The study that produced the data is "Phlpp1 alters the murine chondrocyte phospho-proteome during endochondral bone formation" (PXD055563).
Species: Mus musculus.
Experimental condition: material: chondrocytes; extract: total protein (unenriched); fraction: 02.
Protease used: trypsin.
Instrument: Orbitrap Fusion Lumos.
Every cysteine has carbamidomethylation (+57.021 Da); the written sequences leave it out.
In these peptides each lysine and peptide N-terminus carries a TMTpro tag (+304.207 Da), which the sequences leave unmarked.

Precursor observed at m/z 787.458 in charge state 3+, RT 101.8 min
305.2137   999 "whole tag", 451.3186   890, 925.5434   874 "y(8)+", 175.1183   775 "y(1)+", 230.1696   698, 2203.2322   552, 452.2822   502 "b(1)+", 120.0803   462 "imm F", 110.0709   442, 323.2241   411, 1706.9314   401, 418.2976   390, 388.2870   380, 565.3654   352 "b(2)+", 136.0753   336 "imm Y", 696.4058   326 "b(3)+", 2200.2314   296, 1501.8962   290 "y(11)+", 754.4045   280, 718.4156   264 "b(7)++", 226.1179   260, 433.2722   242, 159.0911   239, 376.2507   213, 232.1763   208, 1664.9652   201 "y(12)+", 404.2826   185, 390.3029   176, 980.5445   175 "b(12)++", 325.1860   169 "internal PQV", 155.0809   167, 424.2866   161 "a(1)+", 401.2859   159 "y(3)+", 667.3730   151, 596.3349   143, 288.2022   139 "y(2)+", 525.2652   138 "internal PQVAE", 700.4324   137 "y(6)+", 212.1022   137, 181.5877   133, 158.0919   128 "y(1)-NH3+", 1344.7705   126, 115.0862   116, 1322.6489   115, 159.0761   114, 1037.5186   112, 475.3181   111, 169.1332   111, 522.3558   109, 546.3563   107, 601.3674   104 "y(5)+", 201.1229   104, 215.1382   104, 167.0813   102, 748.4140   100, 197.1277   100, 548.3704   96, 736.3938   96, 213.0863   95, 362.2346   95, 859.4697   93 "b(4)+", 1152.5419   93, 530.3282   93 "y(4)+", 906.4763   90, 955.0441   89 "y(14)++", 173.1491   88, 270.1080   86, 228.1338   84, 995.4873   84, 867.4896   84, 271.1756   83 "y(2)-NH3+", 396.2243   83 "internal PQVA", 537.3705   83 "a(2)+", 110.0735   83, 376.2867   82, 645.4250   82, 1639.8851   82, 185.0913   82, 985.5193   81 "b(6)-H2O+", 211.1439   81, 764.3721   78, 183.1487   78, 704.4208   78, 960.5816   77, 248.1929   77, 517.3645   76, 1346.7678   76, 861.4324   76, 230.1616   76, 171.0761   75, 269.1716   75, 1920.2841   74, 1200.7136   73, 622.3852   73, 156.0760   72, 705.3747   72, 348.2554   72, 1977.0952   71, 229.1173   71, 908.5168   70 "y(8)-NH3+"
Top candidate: FLMYGSKPQVAEIIR, probability 99%
Modifications: only the fixed ones
Calculated mass: 2359.3583 Da
Intensity explained: 39%
Cleavages seen: 11 of 14
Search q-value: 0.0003
Source protein: Pumilio homolog 3 (Pum3, Q8BKS9)
Neutral mass: 2359.352 Da